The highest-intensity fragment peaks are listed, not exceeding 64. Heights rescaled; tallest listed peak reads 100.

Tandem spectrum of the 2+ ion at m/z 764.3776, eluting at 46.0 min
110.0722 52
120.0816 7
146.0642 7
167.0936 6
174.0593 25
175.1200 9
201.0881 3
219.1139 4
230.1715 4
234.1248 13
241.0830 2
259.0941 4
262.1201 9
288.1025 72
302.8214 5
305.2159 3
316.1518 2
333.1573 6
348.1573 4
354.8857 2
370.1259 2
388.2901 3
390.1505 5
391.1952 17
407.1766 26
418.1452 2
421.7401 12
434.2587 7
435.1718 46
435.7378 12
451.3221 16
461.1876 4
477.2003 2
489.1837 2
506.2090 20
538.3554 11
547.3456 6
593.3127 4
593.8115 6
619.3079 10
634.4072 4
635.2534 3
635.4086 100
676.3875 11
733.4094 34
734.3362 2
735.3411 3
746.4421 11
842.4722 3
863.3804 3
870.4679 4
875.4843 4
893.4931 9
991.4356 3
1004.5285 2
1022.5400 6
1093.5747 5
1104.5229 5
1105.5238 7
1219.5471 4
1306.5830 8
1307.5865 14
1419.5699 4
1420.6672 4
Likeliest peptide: [Acetyl]-MNFAEEEPSK[TMTpro], 99%
PTMs: acetylation on the N-terminus and a TMTpro tag on K10
Elemental formula: C60[13C]7H103N13[15N]2O23S
Precursor error: +10.4 ppm
Explained intensity: 60%
Cleavages seen: 8 of 9
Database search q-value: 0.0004
Observed mass: 1526.741 Da
Fragment annotation:
120.0816 imm. F
146.0642 a1
174.0593 b1
201.0881 internal AE
219.1139 internal FA
234.1248 internal NF-CO
241.0830 internal EE-H2O
259.0941 internal EE
262.1201 internal NF
288.1025 b2
305.2159 cleaved tag
333.1573 internal NFA
348.1573 internal FAE
407.1766 a3
418.1452 b3-NH3
435.1718 b3
451.3221 y1
477.2003 internal FAEE
489.1837 b4-NH3
506.2090 b4
538.3554 y2
635.2534 b5
635.4086 y3
746.4421 y4-H2O
875.4843 y5-H2O
893.4931 y5
1004.5285 y6-H2O
1022.5400 y6
1093.5747 y7
Further peaks fit a co-eluting peptide: [TMTpro]-ELEGHISDLQEDLDSER, charge 3, m/z 763.72; its peaks: y1 175.1200, y3 391.1952, b2 547.3456, y5 619.3079, b3 676.3875, b4 733.4094, y6 734.3362, y7 863.3804, b5 870.4679, y8 991.4356, y9 1104.5229, y10 1219.5471, y11 1306.5830

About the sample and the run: Organism: Mus musculus. The study examines how protein solubility (the insoluble proteome) changes in mouse white adipose tissue with aging. Soluble and insoluble tissue fractions were labeled with 18-plex TMT, pooled into one mix, and analyzed as a series of basic pH reverse phase fractions. Sample conditions: run type: fraction series; material: white adipose tissue; fraction: basic pH reverse phase fraction 12. Digestion of the proteins employed trypsin. Spectra were acquired by HCD fragmentation; the instrument was Q Exactive HF.